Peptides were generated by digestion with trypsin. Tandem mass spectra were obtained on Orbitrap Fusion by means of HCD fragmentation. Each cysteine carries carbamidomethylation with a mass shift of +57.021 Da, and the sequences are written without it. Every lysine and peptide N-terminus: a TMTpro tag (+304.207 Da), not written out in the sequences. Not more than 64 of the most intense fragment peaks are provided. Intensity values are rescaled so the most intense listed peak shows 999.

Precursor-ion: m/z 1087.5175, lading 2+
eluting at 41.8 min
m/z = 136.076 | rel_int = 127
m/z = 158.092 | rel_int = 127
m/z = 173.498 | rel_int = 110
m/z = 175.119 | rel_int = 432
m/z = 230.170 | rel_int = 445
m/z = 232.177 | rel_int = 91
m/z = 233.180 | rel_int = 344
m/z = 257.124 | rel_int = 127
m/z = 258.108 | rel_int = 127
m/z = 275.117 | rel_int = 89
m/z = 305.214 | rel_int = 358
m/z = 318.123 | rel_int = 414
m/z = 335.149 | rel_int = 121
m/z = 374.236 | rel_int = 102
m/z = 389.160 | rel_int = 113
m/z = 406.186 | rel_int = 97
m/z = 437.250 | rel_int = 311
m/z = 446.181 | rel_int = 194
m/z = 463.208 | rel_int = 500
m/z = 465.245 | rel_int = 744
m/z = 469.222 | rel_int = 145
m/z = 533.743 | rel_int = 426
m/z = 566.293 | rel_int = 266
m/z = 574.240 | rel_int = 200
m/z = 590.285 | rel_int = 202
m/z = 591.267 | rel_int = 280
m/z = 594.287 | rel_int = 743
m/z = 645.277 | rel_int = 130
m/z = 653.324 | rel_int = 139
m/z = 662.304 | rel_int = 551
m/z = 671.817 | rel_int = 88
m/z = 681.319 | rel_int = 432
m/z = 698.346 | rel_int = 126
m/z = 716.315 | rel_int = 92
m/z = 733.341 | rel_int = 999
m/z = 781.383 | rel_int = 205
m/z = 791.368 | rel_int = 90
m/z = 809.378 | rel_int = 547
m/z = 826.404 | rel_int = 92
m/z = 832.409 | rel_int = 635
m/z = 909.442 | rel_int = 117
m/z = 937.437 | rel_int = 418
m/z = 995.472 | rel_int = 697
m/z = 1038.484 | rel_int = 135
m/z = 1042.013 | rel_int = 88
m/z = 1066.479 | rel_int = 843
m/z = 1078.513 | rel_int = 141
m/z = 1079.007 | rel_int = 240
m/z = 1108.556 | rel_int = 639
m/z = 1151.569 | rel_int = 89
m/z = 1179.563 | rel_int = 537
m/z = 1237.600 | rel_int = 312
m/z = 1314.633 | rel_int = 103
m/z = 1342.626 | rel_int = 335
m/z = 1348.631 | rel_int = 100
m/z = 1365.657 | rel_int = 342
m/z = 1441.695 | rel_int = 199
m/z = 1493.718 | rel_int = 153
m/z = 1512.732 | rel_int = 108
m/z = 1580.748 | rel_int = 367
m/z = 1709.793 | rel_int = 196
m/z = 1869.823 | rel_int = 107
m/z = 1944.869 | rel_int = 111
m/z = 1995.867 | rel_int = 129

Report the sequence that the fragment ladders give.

The precursor's neutral mass is 2173.020 Da, given m/z 1087.5175 and charge 2+.

y series, reading in from the C-terminus, initial value water plus a proton (19.018):
y1 175.119: +156.101 = R
y2 335.149: +160.030 = C(+57.02)
y3 406.186: +71.037 = A
y4 463.208: +57.022 = G
y5 591.267: +128.059 = Q
y6 662.304: +71.037 = A
y7 733.341: +71.037 = A
y8 832.409: +99.068 = V
y9 995.472: +163.063 = Y
y10 1108.556: +113.084 = L/I
y11 1237.600: +129.044 = E
y12 1365.657: +128.057 = Q
y13 1493.718: +128.061 = Q
y14 1580.748: +87.030 = S
y15 1709.793: +129.045 = E
Beyond the last y ion, up to the whole peptide (MH+): 464.23 = C(+57.02) with the terminal +304.21

With a proton (1.007) as the starting point, the b ladder from the N-terminus reads:
b1 465.245: +464.238 = C(+57.02) with the terminal +304.21
b2 594.287: +129.042 = E
b3 681.319: +87.032 = S
b4 809.378: +128.059 = Q
b5 937.437: +128.059 = Q
b6 1066.479: +129.042 = E
b7 1179.563: +113.084 = L/I
b8 1342.626: +163.063 = Y
b9 1441.695: +99.069 = V
b10 1512.732: +71.037 = A

Sequence matched: CESQQELYVAAQGACR (theoretical mass 2173.022 Da). Caveat: nothing in these steps tells L from I.

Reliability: 0.99
Marked peaks: imm Y 136.076 | y1-NH3+ 158.092 | y1+ 175.119 | internal QQ 257.124 | internal QE 258.108 | cleaved tag 305.214 | y2-NH3+ 318.123 | y2+ 335.149 | y3-NH3+ 389.160 | y3+ 406.186 | a1+ 437.250 | y4-NH3+ 446.181 | y4+ 463.208 | b1+ 465.245 | a2+ 566.293 | y5-NH3+ 574.240 | y5+ 591.267 | b2+ 594.287 | y6-NH3+ 645.277 | a3+ 653.324 | y6+ 662.304 | b3+ 681.319 | y7-NH3+ 716.315 | y7+ 733.341 | a4+ 781.383 | b4-H2O+ 791.368 | b4+ 809.378 | y8+ 832.409 | a5+ 909.442 | b5+ 937.437 | y9+ 995.472 | a6+ 1038.484 | b6+ 1066.479 | prec-H2O++ 1078.513 | prec-NH3++ 1079.007 | y10+ 1108.556 | a7+ 1151.569 | b7+ 1179.563 | y11+ 1237.600 | a8+ 1314.633 | b8+ 1342.626 | y12-NH3+ 1348.631 | y12+ 1365.657 | b9+ 1441.695 | y13+ 1493.718 | b10+ 1512.732 | y14+ 1580.748 | y15+ 1709.793